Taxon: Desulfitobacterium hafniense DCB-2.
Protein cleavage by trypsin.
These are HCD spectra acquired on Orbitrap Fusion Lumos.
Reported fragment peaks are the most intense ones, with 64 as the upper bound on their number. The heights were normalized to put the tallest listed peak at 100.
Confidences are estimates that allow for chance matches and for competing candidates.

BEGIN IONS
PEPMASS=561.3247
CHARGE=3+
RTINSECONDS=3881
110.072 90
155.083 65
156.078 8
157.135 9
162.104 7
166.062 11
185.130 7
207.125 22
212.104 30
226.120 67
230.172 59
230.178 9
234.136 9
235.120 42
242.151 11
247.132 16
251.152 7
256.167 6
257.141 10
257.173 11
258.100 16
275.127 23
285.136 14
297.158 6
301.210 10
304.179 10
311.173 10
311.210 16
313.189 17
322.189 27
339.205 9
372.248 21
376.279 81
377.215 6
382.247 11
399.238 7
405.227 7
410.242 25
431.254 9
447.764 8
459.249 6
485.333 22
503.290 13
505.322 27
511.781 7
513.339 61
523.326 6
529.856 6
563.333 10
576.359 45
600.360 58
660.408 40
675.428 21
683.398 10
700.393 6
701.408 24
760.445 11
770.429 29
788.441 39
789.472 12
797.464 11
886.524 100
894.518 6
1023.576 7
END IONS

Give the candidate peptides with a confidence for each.
[TMT6plex]-AAIDTSPHFHK[TMT6plex]
Confidence: 99%

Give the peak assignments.
mz,ion
110.072,immonium H
376.279,y1
513.339,y2
230.172,intact tag
600.360,b4
660.408,y3
788.441,b6
770.429,b6-H2O
701.408,b5
485.333,b3
372.248,b2
760.445,a6
257.173,y2++
797.464,y4
683.398,b5-H2O
301.210,b1
447.764,y5++
399.238,y4++
511.781,b8++
894.518,y5

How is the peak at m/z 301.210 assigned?
You are looking at b1 at m/z 301.210, which corresponds to the first residue (A), charge 1+.